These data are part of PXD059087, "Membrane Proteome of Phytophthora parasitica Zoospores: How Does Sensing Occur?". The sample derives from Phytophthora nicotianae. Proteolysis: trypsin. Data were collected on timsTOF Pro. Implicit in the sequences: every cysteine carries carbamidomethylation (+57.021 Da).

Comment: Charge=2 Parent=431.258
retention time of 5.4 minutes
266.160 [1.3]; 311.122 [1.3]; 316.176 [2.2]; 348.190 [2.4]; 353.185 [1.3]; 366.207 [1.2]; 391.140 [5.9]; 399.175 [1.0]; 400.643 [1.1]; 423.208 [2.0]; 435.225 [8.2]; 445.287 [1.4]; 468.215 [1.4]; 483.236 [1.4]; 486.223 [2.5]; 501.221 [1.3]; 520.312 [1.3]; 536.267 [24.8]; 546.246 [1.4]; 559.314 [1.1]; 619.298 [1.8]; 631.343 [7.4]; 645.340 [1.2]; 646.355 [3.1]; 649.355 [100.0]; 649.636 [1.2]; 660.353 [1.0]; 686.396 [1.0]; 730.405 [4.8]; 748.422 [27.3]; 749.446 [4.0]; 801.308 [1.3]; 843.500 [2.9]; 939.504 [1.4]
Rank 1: IVLTSSNK
Probability correct: 0.99
Alternative assignments: n/a
Calculated monoisotopic mass: 860.4967 Da; Share of listed intensity explained: 80%; Backbone bonds with an ion: 5 of 7; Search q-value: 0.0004
Peak annotations:
649.36 → y6
748.42 → y7
536.27 → y5
435.23 → y4
631.34 → y6-H2O
730.41 → y7-H2O
348.19 → y3
316.18 → y6-H2O++
366.21 → y7-NH3++